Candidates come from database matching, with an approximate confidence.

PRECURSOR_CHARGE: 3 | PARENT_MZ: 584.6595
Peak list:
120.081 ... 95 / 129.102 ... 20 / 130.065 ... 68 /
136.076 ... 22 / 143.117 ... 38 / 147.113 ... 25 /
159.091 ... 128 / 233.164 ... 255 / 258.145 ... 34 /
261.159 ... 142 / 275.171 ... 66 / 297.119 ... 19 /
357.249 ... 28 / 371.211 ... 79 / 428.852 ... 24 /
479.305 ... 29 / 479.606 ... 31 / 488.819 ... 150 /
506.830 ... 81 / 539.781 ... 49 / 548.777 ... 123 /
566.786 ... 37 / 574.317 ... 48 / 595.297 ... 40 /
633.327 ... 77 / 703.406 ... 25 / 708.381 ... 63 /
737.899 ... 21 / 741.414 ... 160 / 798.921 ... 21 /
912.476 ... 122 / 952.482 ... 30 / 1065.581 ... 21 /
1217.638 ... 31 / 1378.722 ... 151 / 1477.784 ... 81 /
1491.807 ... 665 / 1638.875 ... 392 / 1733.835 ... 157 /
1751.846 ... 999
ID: no confident match
Precursor neutral mass: 1750.957 Da

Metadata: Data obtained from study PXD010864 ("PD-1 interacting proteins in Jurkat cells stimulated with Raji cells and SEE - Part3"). Derived from Homo sapiens. Experimental condition: strain: Jurkat T cells with Raji B cells; material: cell lysate; extract: Strep-Tactin affinity purification of PD-1 complexes. Protein cleavage by trypsin. The instrument in this experiment was Orbitrap Fusion Lumos. Peaks come from MaxQuant's processed lists, in which most multiply charged fragments are given as 1+.